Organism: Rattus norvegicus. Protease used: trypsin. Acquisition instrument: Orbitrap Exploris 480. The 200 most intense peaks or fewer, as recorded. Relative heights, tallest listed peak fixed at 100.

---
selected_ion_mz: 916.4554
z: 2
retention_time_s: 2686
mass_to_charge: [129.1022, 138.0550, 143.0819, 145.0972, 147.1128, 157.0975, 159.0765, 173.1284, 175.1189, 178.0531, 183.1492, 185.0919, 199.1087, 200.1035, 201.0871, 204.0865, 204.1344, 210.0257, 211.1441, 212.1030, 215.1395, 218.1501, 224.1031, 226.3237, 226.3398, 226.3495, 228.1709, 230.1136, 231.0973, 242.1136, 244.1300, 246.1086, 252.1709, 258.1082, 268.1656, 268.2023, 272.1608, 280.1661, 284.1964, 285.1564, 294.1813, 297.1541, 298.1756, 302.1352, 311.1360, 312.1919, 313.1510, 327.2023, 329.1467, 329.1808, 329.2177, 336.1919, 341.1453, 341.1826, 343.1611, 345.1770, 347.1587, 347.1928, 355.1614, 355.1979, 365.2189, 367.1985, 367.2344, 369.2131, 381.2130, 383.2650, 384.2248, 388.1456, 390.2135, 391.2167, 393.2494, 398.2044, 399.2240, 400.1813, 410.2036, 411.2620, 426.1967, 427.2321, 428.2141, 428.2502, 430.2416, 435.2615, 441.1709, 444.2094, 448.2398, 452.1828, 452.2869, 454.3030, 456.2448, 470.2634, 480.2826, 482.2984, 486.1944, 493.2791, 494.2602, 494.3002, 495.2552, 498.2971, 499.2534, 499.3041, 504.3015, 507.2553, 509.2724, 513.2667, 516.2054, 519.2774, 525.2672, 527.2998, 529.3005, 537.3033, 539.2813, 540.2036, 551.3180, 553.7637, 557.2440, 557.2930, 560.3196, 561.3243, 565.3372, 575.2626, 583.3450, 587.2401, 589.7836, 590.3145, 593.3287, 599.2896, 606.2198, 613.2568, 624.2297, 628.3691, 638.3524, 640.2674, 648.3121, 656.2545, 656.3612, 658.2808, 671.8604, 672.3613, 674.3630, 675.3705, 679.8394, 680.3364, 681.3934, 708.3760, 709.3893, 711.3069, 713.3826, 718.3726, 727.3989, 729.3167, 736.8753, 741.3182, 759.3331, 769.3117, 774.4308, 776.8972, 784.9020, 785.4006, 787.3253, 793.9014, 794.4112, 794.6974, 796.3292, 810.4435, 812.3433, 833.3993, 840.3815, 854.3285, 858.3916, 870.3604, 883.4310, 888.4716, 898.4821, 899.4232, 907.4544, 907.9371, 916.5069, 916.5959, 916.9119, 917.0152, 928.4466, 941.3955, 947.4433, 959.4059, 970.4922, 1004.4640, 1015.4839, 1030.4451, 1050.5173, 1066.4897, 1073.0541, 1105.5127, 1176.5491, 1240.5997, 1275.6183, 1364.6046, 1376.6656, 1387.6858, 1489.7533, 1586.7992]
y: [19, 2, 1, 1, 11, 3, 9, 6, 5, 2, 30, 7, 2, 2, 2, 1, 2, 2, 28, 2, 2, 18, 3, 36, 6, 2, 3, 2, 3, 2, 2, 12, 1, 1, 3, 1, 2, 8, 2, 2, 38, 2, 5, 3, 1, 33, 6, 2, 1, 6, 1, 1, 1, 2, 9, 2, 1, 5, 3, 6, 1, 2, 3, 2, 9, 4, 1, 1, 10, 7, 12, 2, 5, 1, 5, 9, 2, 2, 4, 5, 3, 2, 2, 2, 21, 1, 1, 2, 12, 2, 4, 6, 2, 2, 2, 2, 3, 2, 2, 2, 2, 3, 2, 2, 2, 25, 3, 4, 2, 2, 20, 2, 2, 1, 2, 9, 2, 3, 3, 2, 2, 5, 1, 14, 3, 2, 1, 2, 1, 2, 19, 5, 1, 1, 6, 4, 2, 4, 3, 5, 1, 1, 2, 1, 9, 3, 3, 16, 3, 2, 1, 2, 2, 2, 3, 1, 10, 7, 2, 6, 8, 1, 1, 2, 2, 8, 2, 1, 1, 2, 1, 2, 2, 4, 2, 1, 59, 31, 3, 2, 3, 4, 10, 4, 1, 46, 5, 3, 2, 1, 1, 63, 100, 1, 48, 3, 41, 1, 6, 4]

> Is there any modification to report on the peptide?
Negative.

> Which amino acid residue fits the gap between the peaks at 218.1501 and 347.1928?
The residue matching the gap of 129.0427 is glutamate (E), residue mass 129.0426.

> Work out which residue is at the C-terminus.
Lysine [K].

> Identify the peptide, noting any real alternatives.
TGSPLTVATGNDQAATEAK
Probability correct: 99%
Other possibilities: none

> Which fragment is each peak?
1176.5491 y12, 1105.5127 y11, 1275.6183 y13, 1004.4640 y10, 1376.6656 y14, 294.1813 int(PLT-H2O), 312.1919 int(PLT), 183.1492 int(PL-CO), 211.1441 int(PL), 519.2774 y5, 448.2398 y4, 539.2813 b6-H2O, 129.1022 y1-H2O, 638.3524 b7-H2O, 218.1501 y2, 718.3726 y7, 590.3145 y6, 456.2448 b5, 246.1086 b3, 147.1128 y1, 947.4433 y9, 784.9020 y16-H2O^2, 557.2930 b6, 159.0765 b2, 709.3893 b8-H2O, 411.2620 int(PLTV), 343.1611 b4, 280.1661 int(SPL-H2O), 833.3993 y8, 785.4006 y16-H2O^2 M+1, 185.0919 int(SP), 793.9014 y16^2, 1489.7533 y15, 355.1979 int(GSPL), 482.2984 int(PLTVA), 329.1808 y3-H2O, 656.3612 b7, 298.1756 int(SPL), 347.1928 y3, 399.2240 int(SPLT), 428.2502 a5, 1586.7992 y16, 302.1352 int(ATE), 727.3989 b8, 231.0973 int(TE), 157.0975 int(SP-CO), 224.1031 int(GSP-H2O), 583.3450 int(PLTVAT), 244.1300 int(AAT), 242.1136 int(GSP), 272.1608 int(TVA), 215.1395 int(LT), 201.0871 int(EA), 212.1030 int(ATG-H2O), 529.3005 a6, 628.3691 a7, 230.1136 int(ATG), 810.4435 b9-H2O, 200.1035 int(QA), 907.4544 prec-H2O^2, 388.1456 int(TGND), 143.0819 int(AA), 907.9371 prec-NH3^2

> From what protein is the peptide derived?
SH3-containing GRB2-like protein 3-interacting protein 1 (Sgip1, P0DJJ3), residues 263 to 281 (other genes whose proteins hold it: 1).

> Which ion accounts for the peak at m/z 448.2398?
That peak, m/z 448.2398, is y4: the last 4 residues (TEAK), charge 1+.

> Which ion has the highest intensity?
Assignment for m/z 1176.5491: y12, i.e. the last 12 residues (ATGNDQAATEAK), charge 1+.